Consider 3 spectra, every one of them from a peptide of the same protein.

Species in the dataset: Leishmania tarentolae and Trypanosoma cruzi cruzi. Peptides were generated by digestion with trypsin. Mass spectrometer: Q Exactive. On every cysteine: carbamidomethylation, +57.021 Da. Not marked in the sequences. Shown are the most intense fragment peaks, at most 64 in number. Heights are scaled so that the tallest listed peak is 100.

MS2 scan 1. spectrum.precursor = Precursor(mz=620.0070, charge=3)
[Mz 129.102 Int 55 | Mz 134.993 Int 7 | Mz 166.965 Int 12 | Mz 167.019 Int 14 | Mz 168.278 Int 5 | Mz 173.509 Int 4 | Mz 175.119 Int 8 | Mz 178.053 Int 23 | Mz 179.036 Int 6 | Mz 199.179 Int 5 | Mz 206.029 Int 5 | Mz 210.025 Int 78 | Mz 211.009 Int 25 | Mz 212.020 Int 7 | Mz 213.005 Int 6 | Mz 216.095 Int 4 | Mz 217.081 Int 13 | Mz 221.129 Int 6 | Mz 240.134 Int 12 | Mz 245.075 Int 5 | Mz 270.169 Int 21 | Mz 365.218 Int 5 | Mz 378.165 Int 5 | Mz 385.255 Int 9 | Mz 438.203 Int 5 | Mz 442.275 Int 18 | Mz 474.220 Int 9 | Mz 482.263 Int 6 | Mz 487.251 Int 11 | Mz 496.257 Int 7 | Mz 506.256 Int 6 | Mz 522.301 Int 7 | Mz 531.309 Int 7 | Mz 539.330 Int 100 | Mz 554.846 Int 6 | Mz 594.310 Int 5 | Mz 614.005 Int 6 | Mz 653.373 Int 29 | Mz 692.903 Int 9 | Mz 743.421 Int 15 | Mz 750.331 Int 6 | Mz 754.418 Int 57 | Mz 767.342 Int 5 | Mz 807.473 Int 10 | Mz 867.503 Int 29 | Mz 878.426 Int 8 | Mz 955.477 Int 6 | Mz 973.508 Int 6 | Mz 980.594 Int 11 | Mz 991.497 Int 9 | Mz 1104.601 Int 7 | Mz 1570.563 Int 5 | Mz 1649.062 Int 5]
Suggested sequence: DEKTFEKLITNPGPLR
Confidence: 99%
Other contenders: -
Explained peaks:
m/z 175.119: y1
m/z 385.255: y3
m/z 442.275: y4
m/z 539.330: y5
m/z 270.169: y5++
m/z 653.373: y6
m/z 754.418: y7
m/z 867.503: y8
m/z 980.594: y9
m/z 554.846: y10++
m/z 692.903: y12++
m/z 743.421: y13++
m/z 807.473: y14++
m/z 245.075: b2
m/z 474.220: b4
m/z 750.331: b6
m/z 878.426: b7
m/z 496.257: b8++
m/z 1104.601: b9
m/z 522.301: y5-NH3
m/z 973.508: b8-H2O
m/z 487.251: b8-H2O++
m/z 217.081: a2
m/z 614.005: prec-H2O+++
m/z 365.218: internal-PGPL
m/z 378.165: internal-TFE

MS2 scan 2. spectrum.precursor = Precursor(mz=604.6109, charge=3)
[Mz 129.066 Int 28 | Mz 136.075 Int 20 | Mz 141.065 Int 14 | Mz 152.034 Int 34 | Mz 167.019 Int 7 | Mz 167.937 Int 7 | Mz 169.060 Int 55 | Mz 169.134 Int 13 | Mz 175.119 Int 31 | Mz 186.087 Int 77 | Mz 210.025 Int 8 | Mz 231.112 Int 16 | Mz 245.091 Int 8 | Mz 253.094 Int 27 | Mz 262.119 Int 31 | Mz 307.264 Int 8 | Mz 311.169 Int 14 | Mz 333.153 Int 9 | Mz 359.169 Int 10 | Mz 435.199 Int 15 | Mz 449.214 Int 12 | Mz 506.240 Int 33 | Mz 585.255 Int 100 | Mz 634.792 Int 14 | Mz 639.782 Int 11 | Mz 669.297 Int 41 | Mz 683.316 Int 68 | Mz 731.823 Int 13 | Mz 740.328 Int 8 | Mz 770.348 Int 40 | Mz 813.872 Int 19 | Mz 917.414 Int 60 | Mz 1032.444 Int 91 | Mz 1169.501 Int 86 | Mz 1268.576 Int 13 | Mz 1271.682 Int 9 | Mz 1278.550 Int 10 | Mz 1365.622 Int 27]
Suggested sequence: GQFNPVHDFTYAMER
Confidence: 99%
Other contenders: -
Explained peaks:
m/z 175.119: y1
m/z 435.199: y3
m/z 506.240: y4
m/z 669.297: y5
m/z 770.348: y6
m/z 917.414: y7
m/z 1032.444: y8
m/z 1169.501: y9
m/z 585.255: y9++
m/z 1268.576: y10
m/z 634.792: y10++
m/z 1365.622: y11
m/z 683.316: y11++
m/z 740.328: y12++
m/z 813.872: y13++
m/z 186.087: b2
m/z 333.153: b3
m/z 731.823: y12-NH3++
m/z 169.060: b2-NH3
m/z 253.094: internal-HD
m/z 262.119: internal-FN
m/z 311.169: internal-NPV
m/z 359.169: internal-FNP
m/z 449.214: internal-PVHD
m/z 136.075: immonium Y

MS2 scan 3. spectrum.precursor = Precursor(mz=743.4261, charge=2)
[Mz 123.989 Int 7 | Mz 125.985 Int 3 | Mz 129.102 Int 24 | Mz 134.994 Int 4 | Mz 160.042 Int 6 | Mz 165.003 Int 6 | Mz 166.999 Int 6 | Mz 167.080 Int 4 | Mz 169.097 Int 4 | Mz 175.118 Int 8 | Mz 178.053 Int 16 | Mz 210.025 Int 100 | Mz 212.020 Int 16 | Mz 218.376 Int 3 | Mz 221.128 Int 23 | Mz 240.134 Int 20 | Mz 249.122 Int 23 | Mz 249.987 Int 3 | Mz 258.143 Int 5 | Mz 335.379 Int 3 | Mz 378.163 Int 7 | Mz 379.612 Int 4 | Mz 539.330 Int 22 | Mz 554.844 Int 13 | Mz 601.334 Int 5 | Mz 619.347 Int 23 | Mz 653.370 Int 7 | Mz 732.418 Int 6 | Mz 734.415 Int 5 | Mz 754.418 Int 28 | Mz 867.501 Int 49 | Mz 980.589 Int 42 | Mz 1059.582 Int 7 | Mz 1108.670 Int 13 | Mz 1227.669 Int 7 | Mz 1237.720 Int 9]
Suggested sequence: TFEKLITNPGPLR
Confidence: 99%
Other contenders: -
Explained peaks:
m/z 175.118: y1
m/z 539.330: y5
m/z 653.370: y6
m/z 754.418: y7
m/z 867.501: y8
m/z 980.589: y9
m/z 1108.670: y10
m/z 554.844: y10++
m/z 1237.720: y11
m/z 249.122: b2
m/z 378.163: b3
m/z 619.347: b5
m/z 601.334: b5-H2O
m/z 221.128: a2
m/z 734.415: prec-H2O++
m/z 240.134: internal-EK-H2O
m/z 258.143: internal-EK

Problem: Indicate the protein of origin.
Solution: Mitochondrial SSU ribosomal protein (ECC02_002768, A0A7J6YC73, Trypanosoma cruzi).

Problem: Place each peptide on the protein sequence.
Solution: GQFNPVHDFTYAMER (43-57), DEKTFEKLITNPGPLR (63-78), TFEKLITNPGPLR (66-78).

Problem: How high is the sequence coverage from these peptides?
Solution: The peptides include 31 of the 714 residues of the protein (4%).